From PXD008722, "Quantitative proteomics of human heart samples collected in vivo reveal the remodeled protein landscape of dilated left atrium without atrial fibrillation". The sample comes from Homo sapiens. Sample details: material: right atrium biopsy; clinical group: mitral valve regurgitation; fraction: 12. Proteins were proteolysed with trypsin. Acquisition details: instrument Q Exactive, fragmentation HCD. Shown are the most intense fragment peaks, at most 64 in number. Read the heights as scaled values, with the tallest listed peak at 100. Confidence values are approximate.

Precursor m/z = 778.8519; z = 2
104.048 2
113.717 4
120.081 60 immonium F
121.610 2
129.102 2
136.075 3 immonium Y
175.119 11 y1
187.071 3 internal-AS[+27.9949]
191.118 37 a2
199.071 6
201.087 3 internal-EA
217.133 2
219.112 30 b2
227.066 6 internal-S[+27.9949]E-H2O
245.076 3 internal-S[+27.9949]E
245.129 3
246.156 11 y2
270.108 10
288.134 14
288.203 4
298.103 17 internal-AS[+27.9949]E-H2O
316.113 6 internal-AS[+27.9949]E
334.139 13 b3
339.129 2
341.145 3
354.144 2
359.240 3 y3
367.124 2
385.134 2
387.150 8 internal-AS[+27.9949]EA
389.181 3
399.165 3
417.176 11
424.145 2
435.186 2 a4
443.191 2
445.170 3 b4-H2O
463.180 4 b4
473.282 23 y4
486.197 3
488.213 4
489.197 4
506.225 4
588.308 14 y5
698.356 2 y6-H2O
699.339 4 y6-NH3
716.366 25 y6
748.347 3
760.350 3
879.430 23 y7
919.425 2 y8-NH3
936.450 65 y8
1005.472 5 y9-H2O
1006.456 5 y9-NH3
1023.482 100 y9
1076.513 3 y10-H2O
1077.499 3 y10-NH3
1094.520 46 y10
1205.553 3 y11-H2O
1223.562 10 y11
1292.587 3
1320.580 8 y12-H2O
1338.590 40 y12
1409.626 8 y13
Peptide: FAS[+27.9949]EASGYQDNIAR
Conf.: strong, 90%
Alternatives: none close
Modified residues: formylation on S3
Elemental formula: C66H97N19O25
Backbone bonds with an ion: 13 of 13
Protein match: Desmin (DES, P17661)
Organism: Homo sapiens
Neutral mass: 1555.689 Da
Stretches of unproven order: none